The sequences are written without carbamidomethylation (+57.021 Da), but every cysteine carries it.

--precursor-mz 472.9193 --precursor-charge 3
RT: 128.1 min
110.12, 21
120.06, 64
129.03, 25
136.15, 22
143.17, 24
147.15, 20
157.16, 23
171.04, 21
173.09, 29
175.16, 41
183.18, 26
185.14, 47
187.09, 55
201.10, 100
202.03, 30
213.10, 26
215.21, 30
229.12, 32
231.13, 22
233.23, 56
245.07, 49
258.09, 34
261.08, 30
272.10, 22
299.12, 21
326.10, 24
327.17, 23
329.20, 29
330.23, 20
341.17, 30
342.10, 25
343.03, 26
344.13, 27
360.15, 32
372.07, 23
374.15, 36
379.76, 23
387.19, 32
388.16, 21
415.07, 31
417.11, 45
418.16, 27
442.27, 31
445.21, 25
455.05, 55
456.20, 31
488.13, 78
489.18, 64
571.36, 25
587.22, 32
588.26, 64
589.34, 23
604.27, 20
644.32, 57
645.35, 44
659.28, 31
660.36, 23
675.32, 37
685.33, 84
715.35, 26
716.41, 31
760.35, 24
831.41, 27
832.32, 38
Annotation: 147.15 y1+; 343.03 y3+; 588.26 y10++; 644.32 y11++; 344.13 b3+; 415.07 b7++; 129.03 y1-H2O+; 215.21 a2+; 326.10 b3-H2O+ or y3-NH3+; 571.36 b5+ or y5-H2O+
Best hit: [Acetyl]-SLTNIEQVM[Oxidation]PVK
How sure: medium
Next best: VAGDDMLLDVIQK, very low
Another sequence also explains some of the peaks.
Measured neutral mass: 1415.736 Da

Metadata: Sample: Salmonella phage SPN3US. Sample details: material: cells; medium: M9CA medium with glucose. Proteins were digested with trypsin. What were the spectra measured on? Orbitrap Fusion Lumos. Low-resolution MS/MS; allow 0.5 m/z on fragment masses.